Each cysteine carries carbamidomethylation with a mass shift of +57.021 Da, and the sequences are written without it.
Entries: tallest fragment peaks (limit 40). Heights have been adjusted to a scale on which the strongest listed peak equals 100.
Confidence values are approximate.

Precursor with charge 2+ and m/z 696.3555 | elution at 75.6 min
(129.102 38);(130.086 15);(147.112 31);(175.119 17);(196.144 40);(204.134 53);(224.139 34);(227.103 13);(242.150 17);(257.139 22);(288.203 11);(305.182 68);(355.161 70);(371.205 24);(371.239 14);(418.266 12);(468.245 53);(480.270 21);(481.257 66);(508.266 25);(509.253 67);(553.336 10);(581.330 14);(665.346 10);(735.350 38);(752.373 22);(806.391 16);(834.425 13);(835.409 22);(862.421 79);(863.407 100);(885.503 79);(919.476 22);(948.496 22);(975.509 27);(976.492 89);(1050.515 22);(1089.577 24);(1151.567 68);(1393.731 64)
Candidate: LQTMLEQEMIR, 90%
Mods: none | Formula: C58H102N16O19S2 | Calculated mass: 1390.6949 Da | Intensity explained: 5% | Neutral mass: 1390.696 Da | Stretches of unproven order: L1-Q2, T3-M9
Peak identities:
175.119 → y1+
224.139 → b2-H2O+
242.150 → b2+
288.203 → y2+

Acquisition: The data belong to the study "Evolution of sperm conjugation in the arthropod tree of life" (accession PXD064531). Protease used: trypsin. Tandem mass spectra were obtained on Orbitrap Fusion Lumos.